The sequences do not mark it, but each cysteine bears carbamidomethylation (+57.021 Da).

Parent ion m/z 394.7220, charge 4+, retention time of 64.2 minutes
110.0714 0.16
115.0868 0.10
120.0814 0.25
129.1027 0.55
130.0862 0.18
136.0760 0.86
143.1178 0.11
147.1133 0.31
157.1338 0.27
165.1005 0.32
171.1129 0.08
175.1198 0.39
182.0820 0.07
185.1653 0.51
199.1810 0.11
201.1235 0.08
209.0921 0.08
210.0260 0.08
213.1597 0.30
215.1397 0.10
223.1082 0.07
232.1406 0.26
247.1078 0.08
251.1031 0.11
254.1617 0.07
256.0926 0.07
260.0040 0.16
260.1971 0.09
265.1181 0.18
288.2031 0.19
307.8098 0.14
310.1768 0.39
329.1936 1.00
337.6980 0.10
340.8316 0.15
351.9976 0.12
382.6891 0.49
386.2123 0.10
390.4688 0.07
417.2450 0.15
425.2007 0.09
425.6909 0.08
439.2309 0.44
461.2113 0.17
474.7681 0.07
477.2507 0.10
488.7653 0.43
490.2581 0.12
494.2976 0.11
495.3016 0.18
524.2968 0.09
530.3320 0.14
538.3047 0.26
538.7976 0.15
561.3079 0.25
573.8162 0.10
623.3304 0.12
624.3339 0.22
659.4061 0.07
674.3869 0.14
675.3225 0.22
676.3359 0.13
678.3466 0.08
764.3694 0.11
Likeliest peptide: NKDTAPHIVVATPGR (very high)
Elemental formula: C68H114N22O21 | Calculated mass: 1574.8529 Da | Bonds covered: 8 of 14 | Source protein: ATP-dependent RNA helicase SUB2 (SUB2, Q07478) | Species: Saccharomyces cerevisiae | Measured neutral mass: 1574.859 Da | Stretches of unproven order: N1-H7
Identified fragments:
ion	m/z
y3+	329.19
b7++	382.69
b8++	439.23
b9++	488.77
y1+	175.12
y3++	165.10
b10++	538.30
y2+	232.14
Imm-H	110.07
b7+	764.37
b11++	573.82
precursor-NH3++++	390.47

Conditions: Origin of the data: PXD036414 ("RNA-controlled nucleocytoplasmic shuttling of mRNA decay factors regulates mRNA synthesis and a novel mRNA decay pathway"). The sample under study is from Saccharomyces cerevisiae. Sample details: treatment: anti-FLAG pull-down (bait Xrn1-FLAG); extract: SDS-PAGE in-gel tryptic digest. The protein sample was treated with trypsin for digestion. Tandem mass spectra were obtained on Q Exactive by means of HCD fragmentation.